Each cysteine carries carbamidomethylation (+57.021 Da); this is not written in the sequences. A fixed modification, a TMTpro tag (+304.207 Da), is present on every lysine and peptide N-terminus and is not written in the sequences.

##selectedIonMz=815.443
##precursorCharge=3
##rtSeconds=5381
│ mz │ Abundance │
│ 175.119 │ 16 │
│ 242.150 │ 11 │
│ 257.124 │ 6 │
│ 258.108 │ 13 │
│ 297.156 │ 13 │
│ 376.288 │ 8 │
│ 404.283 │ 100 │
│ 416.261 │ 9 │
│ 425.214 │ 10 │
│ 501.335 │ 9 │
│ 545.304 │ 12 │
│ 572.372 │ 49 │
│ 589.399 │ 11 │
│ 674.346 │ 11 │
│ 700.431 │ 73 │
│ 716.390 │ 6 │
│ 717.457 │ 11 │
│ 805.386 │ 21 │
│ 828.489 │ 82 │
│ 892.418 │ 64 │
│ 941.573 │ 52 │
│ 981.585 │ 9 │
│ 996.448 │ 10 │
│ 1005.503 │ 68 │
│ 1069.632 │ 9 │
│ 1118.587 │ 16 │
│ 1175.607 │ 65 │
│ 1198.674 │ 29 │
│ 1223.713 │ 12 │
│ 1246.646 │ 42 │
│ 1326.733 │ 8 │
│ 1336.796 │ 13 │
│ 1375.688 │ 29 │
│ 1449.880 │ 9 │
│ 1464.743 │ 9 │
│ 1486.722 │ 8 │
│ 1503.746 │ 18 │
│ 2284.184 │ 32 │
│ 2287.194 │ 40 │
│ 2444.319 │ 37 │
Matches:
1) VPAQQLQEAGILSMEELQR, 0.99
Modified residues: only the fixed ones
Formula: C99[13C]7H179N27[15N]2O34S
Share of listed intensity explained: 85%
Measured neutral mass: 2443.307 Da
Peak annotations: 404.283 [b1] | 828.489 [b5] | 700.431 [b4] | 1005.503 [y8] | 1175.607 [y10] | 892.418 [y7] | 941.573 [b6] | 572.372 [b3] | 1246.646 [y11] | 2444.319 [p] | 1375.688 [y12] | 1198.674 [b8] | 805.386 [y6] | 1503.746 [y13] | 1118.587 [y9] | 175.119 [y1] | 258.108 [int(QE)] | 297.156 [int(PAQ)] | 545.304 [y4] | 674.346 [y5] | 242.150 [int(QL)] | 425.214 [int(PAQQ)] | 501.335 [b2] | 416.261 [y3] | 1069.632 [b7] | 376.288 [a1] | 1486.722 [y13-NH3] | 1326.733 [b10] | 257.124 [int(QQ)]

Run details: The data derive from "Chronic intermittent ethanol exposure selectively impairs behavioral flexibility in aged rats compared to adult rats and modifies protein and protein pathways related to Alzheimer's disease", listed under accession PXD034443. Sample species: Rattus norvegicus. Digestion: trypsin. Data were collected on Q Exactive HF.